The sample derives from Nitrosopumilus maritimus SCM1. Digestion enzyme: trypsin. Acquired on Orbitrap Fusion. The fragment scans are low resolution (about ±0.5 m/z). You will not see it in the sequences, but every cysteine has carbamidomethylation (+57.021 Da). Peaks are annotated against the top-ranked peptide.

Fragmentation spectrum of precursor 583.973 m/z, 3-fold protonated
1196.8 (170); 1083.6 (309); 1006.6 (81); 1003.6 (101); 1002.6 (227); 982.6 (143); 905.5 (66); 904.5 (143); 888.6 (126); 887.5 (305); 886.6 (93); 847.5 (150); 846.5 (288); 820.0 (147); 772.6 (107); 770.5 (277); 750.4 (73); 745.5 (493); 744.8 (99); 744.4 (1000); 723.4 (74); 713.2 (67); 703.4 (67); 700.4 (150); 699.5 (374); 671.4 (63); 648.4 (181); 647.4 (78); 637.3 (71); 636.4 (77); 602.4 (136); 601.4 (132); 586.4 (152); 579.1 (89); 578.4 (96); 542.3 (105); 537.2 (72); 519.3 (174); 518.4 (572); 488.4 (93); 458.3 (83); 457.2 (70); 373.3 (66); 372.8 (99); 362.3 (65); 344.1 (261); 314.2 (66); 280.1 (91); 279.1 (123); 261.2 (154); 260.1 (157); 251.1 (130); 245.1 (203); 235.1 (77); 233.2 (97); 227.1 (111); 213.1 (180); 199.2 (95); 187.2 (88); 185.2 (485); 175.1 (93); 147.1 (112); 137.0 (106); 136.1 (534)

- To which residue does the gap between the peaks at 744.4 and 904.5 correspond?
  The step is 160.1; cysteine (C) with carbamidomethylation has residue mass 160.0 and matches it.

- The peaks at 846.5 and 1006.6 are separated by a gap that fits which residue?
  The step is 160.1; cysteine (C) with carbamidomethylation has residue mass 160.0 and matches it.

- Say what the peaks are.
  175.1 → y1+
518.4 → y4+
647.4 → y5+
744.4 → y6+
372.8 → y6++
904.5 → y7+
586.4 → b6+
699.5 → b7+
846.5 → b8+
1006.6 → b9+
602.4 → y10-H2O++
671.4 → a7+
578.4 → parent-H2O+++
519.3 → y4+ isotope
700.4 → b7+ isotope
847.5 → b8+ isotope
905.5 → y7+ isotope

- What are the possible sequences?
  KLDATGLFCPEPVFR, confident, 99%